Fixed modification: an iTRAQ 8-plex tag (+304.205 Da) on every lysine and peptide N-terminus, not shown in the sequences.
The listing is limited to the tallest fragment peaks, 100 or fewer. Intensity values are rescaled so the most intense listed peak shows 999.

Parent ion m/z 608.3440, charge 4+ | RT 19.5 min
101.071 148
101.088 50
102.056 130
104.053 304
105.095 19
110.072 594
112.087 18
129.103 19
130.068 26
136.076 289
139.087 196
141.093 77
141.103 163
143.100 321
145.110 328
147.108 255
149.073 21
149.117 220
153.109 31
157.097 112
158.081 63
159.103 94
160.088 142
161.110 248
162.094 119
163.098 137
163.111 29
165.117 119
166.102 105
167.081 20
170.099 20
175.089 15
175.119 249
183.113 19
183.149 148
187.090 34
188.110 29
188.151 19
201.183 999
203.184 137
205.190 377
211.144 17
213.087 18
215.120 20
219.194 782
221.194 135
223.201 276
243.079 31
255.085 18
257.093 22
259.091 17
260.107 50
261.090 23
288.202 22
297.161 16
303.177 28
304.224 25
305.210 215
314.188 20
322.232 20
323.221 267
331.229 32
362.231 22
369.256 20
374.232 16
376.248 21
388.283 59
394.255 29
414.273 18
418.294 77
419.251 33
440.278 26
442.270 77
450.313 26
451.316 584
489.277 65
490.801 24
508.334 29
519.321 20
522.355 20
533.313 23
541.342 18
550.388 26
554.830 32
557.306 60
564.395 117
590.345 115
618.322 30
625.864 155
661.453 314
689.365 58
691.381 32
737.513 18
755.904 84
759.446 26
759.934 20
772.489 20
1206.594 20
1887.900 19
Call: KQDGAAAMEMQPLK
Confidence: very strong
Modified residues: only the fixed ones; Molecular formula: C84[13C]21H180N27[15N]3O30S2; Calculated mass: 2429.3539 Da; Backbone bonds with an ion: 11 of 13; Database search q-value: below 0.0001; Neutral mass: 2429.347 Da
Explained peaks: 101.07 -> imm Q | 102.06 -> imm E | 104.05 -> imm M | 305.21 -> tag ion | 331.23 -> y3^2 | 369.26 -> b1^2 | 451.32 -> y1 | 490.80 -> b3^2 | 519.32 -> b4^2 | 554.83 -> b5^2 | 564.40 -> y2 | 590.35 -> b6^2 | 625.86 -> b7^2 | 661.45 -> y3 | 691.38 -> b8^2 | 737.51 -> b1 | 755.90 -> b9^2 | 772.49 -> y4-NH3

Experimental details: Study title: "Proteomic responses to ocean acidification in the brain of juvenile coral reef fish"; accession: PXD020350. The sample under study is from Acanthochromis polyacanthus. Conditions of this sample: material: whole brain; time: juvenile, 5 weeks old; extract: protein, tryptic peptides, SCX fractionated; mixed channels: control and elevated CO2 (short-term, long-term, inter-generational) for sensitive and tolerant parental phenotypes. Proteins were subjected to digestion with trypsin. Source instrument: Q Exactive HF.